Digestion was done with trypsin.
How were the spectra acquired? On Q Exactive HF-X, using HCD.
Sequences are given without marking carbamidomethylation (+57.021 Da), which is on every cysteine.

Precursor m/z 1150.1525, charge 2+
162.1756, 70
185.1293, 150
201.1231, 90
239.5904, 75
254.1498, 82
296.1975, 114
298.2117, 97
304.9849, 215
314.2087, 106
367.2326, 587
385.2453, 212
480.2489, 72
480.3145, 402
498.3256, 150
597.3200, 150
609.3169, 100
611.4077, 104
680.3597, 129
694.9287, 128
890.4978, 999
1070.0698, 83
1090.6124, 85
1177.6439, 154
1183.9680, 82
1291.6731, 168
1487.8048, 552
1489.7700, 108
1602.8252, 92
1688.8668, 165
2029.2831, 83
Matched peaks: y5 at 609.3169; y6 +A at 680.3597; y8 +PI at 890.4978; y10 +TV at 1090.6124; y11 +S at 1177.6439; y12 +N at 1291.6731; y14 +PV at 1487.8048; y16 +SN at 1688.8668; b2 +AI at 185.1293; b3 +I at 298.2117; b4 +S at 385.2453; b5 +I at 498.3256; b6 +I at 611.4077; b4-18 at 367.2326; b5-18 at 480.3145; int(IS) at 201.1231; int(IIS-18) at 296.1975; int(IIS) at 314.2087; int(PIASEV) at 597.3200
Best hit: AIISIISNPVNSTVPIASEVFK, probability 99%
Formula: C105H175N25O32
Theoretical neutral mass: 2298.2835 Da
Precursor error: +3.0 ppm
Measured neutral mass: 2298.290 Da